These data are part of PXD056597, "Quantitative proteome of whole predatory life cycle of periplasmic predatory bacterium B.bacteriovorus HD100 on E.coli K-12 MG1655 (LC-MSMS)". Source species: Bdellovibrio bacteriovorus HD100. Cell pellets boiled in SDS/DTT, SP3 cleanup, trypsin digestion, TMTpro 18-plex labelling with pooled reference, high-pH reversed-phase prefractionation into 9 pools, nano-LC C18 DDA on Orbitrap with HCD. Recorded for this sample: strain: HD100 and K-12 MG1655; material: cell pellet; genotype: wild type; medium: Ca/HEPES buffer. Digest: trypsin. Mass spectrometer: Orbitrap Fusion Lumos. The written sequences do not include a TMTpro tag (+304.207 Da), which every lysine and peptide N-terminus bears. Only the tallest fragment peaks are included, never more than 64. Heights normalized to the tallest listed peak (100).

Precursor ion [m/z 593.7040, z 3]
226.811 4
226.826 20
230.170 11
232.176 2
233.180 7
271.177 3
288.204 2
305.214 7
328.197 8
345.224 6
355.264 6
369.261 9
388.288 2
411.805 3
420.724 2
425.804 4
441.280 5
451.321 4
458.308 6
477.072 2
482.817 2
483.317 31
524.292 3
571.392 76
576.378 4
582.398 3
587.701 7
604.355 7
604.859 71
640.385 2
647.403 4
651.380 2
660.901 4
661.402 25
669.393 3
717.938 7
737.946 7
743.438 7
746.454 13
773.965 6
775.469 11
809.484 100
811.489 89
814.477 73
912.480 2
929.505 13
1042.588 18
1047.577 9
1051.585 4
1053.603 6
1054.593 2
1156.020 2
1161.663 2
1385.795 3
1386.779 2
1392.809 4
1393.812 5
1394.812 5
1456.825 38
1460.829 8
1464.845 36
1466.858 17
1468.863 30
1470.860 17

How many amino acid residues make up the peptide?
11 residues long.

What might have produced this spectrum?
1) KLDAGDIIGIR, 99%

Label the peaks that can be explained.
y2-NH3 = 271.18, y2 = 288.20, intact tag = 305.21, y3-NH3 = 328.20, y3 = 345.22, b1^2 = 369.26, b2^2 = 425.80, y4-NH3 = 441.28, y4 = 458.31, b3^2 = 483.32, y5 = 571.39, prec-H2O^3 = 587.70, b6^2 = 604.86, b7^2 = 661.40, y6-NH3 = 669.39, b8^2 = 717.94, b9-NH3^2 = 737.95, y7 = 743.44, b9^2 = 746.45, y8 = 814.48, y9-NH3 = 912.48, y9 = 929.51, y10 = 1042.59

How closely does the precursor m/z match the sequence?
From the calculated m/z, 593.7043, an error of -0.5 ppm follows.

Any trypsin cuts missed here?
Yes; the enzyme missed 1, after K1.

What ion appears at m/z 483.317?
The peak at m/z 483.317 is the ion b3^2, which here means the first 3 residues (KLD), charge 2+.